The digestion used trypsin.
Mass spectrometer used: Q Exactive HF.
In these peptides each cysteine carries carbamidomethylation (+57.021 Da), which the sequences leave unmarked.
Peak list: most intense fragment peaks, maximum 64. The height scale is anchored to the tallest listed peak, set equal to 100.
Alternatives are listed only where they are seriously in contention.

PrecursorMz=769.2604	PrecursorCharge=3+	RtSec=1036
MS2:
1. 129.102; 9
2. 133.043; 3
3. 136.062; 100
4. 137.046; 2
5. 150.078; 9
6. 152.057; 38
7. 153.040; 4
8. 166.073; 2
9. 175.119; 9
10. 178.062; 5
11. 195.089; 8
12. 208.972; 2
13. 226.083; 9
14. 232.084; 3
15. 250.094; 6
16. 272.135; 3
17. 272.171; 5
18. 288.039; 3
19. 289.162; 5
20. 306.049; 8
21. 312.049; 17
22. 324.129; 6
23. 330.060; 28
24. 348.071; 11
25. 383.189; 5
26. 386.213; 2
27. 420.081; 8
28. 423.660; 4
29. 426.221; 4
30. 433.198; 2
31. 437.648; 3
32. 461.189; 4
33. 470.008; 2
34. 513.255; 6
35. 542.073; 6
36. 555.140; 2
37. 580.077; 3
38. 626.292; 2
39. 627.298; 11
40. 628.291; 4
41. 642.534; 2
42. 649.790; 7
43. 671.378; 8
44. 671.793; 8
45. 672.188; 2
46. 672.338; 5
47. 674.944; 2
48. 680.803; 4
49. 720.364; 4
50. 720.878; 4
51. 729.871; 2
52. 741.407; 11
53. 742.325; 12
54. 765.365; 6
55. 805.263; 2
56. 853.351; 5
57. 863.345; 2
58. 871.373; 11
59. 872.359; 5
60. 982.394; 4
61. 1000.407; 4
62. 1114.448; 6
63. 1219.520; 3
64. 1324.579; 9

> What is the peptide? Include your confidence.
1) GHEHCS(+79.97)DCENEEDNSHNR - 99%

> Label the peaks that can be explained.
133.043	immonium C(cam)
175.119	y(1)
195.089	b(2)
272.135	y(2)-NH3
289.162	y(2)
324.129	b(3)
426.221	y(3)
433.198	a(4)
461.189	b(4)
513.255	y(4)
627.298	y(5)
742.325	y(6)
805.263	b(7)-H3PO4
853.351	y(7)-H2O
871.373	y(7)
982.394	y(8)-H2O
1000.407	y(8)
1114.448	y(9)

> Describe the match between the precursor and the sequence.
m/z calculated: 769.2588. Resulting error: +2.1 ppm.

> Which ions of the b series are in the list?
b2, b3 and b4.